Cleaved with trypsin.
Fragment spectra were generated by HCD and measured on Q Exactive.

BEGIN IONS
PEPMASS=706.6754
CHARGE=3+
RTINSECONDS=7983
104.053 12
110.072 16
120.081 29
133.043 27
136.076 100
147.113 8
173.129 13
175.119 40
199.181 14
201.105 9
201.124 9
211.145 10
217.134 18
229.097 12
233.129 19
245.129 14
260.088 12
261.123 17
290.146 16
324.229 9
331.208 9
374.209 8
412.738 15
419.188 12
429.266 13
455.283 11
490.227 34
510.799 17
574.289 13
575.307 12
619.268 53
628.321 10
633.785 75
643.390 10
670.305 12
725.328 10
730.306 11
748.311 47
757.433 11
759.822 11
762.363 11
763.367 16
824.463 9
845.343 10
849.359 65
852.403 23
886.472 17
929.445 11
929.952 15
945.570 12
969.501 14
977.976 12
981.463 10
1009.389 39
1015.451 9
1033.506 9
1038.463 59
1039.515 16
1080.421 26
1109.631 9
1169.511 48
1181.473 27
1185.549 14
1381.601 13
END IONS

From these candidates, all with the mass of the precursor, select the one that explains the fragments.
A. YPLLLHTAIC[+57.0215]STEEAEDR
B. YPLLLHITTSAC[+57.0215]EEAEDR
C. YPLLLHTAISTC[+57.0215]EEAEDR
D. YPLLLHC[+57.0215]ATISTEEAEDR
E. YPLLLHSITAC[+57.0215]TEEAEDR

Which one? E, YPLLLHSITAC[+57.0215]TEEAEDR. Number of matched b and y ions: 13 for A, 12 for B, 14 for C, 13 for D and 19 for E.

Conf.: 99%
Fragment annotation:
110.072: immonium H
133.043: immonium C(cam)
136.076: immonium Y
173.129: int SI-CO
175.119: y1+
201.124: int SI
211.145: int PL
233.129: a2+
261.123: b2+
290.146: y2+
324.229: int PLL
374.209: b3+
412.738: b7++
419.188: y3+
490.227: y4+
510.799: b9-H2O++
619.268: y5+
730.306: y6-H2O+
748.311: y6+
759.822: y13++
824.463: b7+
849.359: y7+
929.445: y16++
929.952: y16++ 13C
977.976: y17++
1009.389: y8+
1080.421: y9+
1109.631: b10+
1181.473: y10+
1381.601: y12+